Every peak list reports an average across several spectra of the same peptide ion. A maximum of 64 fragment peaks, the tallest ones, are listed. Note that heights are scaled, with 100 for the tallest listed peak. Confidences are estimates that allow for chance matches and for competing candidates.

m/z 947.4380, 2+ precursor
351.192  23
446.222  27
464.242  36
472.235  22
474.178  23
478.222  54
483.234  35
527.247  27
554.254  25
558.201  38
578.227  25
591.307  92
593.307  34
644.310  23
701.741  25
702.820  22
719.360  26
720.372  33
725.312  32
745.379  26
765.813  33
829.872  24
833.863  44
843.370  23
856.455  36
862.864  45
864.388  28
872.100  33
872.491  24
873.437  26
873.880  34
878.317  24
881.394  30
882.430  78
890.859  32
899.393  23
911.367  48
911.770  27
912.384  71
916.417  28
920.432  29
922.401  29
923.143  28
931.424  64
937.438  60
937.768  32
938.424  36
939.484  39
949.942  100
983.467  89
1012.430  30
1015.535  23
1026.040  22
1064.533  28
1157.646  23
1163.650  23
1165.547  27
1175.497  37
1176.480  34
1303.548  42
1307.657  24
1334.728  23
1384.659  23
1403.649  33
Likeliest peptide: LGGTYVQYTGEQDMFGK
Certainty: high
Molecular formula: C84H124N20O28S; Intensity explained: 27%; Bonds covered: 7 of 16
Peak annotations: b6 591.307, b9 983.467, b8 882.430, y8 911.367, y14^2+ 833.863, y11 1303.548, y10 1175.497, p-H2O^2+ 938.424, y6 725.312, y9 1012.430, b7 719.360, int. YVQY 554.254, y3 351.192

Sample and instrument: organism=Zea mays. Frag. method: CID.